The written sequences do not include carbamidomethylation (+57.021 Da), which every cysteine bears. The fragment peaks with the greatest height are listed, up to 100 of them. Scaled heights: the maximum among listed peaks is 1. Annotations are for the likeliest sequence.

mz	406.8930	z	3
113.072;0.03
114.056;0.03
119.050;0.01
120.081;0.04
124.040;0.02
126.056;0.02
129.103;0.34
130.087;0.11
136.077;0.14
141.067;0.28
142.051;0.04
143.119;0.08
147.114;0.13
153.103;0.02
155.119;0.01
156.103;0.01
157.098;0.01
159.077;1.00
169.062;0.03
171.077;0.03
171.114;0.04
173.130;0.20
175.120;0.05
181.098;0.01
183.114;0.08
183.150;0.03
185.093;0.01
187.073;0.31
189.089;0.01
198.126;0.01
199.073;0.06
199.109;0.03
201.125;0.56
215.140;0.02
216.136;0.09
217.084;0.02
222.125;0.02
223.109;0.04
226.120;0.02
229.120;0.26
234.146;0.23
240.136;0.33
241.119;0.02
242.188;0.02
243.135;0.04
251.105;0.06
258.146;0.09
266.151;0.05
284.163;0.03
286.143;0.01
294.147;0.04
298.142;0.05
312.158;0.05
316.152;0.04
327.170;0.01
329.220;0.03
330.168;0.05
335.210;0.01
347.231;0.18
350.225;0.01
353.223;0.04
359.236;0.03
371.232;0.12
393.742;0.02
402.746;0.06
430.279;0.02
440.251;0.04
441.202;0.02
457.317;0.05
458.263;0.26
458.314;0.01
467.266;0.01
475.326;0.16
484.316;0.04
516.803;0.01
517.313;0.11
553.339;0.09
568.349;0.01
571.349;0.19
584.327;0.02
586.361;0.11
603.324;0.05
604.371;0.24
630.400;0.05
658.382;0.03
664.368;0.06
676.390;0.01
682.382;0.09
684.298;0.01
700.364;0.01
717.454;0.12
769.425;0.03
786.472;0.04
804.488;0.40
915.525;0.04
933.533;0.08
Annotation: 147.114 is y1 +K; 234.146 is y2 +S; 347.231 is y3 +I; 475.326 is y4 +K; 604.371 is y5 +E; 717.454 is y6 +I; 804.488 is y7 +S; 402.746 is y7++; 933.533 is y8 +E; 467.266 is y8++; 516.803 is y9++ +V; 187.073 is b2 +DA; 286.143 is b3 +V; 129.103 is y1-H2O; 130.087 is y1-NH3; 216.136 is y2-H2O; 329.220 is y3-H2O; 457.317 is y4-H2O; 586.361 is y5-H2O; 350.225 is y6-H2O++; 786.472 is y7-H2O; 393.742 is y7-H2O++; 915.525 is y8-H2O; 458.263 is y8-H2O++; 169.062 is b2-H2O; 159.077 is a2; 258.146 is a3; 143.119 is AV-CO internal; 171.114 is AV internal; 173.130 is SI-CO internal; 183.114 is SI-H2O internal; 189.089 is ES-CO internal; 199.073 is ES-H2O internal; 201.125 is SI internal; 215.140 is IE-CO internal; 217.084 is ES internal; 229.120 is VE internal; 242.188 is KI internal; 243.135 is IE internal; 298.142 is VES-H2O internal; 312.158 is ESI-H2O internal; 316.152 is VES internal; 330.168 is ESI internal; 353.223 is IEK-H2O internal; 371.232 is IEK internal; 484.316 is IEKI internal
Top hit: DAVESIEKISK
ID confidence: 99%
PTMs: none; Chemical formula: C52H91N13O20; Theoretical neutral mass: 1217.6503 Da; Mass error: +5.6 ppm; Share of listed intensity explained: 71%; Organism: Homo sapiens; Order taken from the database: D1-A2

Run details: Organism: Homo sapiens. Digestion of the proteins employed trypsin. Tandem mass spectra were obtained by HCD.